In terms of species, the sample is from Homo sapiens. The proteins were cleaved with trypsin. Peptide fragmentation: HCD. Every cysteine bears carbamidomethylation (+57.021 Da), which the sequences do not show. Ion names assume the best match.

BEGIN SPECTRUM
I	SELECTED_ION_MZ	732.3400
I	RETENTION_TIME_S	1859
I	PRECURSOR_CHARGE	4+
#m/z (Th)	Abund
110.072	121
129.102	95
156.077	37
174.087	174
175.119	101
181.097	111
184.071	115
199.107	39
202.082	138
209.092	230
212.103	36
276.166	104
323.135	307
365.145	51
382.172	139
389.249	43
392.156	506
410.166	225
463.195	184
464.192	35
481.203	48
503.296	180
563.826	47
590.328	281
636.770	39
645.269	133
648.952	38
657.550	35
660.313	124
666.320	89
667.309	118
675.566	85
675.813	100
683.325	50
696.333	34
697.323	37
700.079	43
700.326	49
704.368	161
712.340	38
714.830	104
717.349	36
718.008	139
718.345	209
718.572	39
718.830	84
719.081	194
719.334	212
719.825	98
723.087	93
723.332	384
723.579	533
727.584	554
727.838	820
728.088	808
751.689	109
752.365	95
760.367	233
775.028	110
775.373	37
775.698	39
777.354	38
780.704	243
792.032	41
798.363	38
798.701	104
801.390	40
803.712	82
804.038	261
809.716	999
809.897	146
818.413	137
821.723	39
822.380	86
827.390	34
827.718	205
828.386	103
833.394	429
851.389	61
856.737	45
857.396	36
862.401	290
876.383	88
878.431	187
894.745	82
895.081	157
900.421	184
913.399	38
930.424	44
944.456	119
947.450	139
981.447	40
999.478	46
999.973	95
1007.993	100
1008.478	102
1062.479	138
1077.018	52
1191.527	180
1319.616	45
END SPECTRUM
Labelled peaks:
m/z 110.072: immonium H
m/z 174.087: int NS-CO
m/z 175.119: y1
m/z 184.071: int NS-H2O
m/z 199.107: a2
m/z 202.082: int NS
m/z 209.092: b2-H2O
m/z 212.103: int PN
m/z 276.166: y2
m/z 323.135: b3-H2O
m/z 389.249: y3
m/z 410.166: b4-H2O
m/z 481.203: b5-H2O
m/z 503.296: y4
m/z 590.328: y5
m/z 645.269: b12-H2O²⁺
m/z 660.313: y11²⁺
m/z 675.566: y24⁴⁺
m/z 675.813: y24⁴⁺ M+1
m/z 704.368: y6
m/z 718.008: y18³⁺
m/z 718.345: y18³⁺ M+1
m/z 727.584: p-H2O⁴⁺
m/z 727.838: p-NH3⁴⁺
m/z 728.088: p-NH3⁴⁺ M+1
m/z 751.689: y19³⁺
m/z 760.367: y13²⁺
m/z 780.704: y20³⁺
m/z 801.390: y7-NH3
m/z 809.716: y21³⁺
m/z 809.897: y14²⁺
m/z 818.413: y7
m/z 833.394: y22³⁺
m/z 862.401: y23³⁺
m/z 878.431: y15²⁺
m/z 900.421: y24³⁺
m/z 930.424: y8-NH3
m/z 947.450: y8
m/z 981.447: b18-NH3²⁺
m/z 999.478: y17-NH3²⁺
m/z 999.973: y17-NH3²⁺ M+1
m/z 1007.993: y17²⁺
m/z 1062.479: y9
m/z 1191.527: y10
m/z 1319.616: y11
Assignment: EPNSASSTHQMHVSLKEDENNSNITR selected as M+1
Probability correct: 85%
Other possibilities: EPNSASSTHQ(+0.98)MHVSLKEDENNSNITR (5%)
Formula: C117H189N39O47S
Calculated monoisotopic mass: 2924.3319 Da
Backbone bonds with an ion: 22 of 25
Protein: Outer kinetochore KNL1 complex subunit KNL1 (KNL1, Q8NG31)
Observed mass: 2925.331 Da (M+1 peak)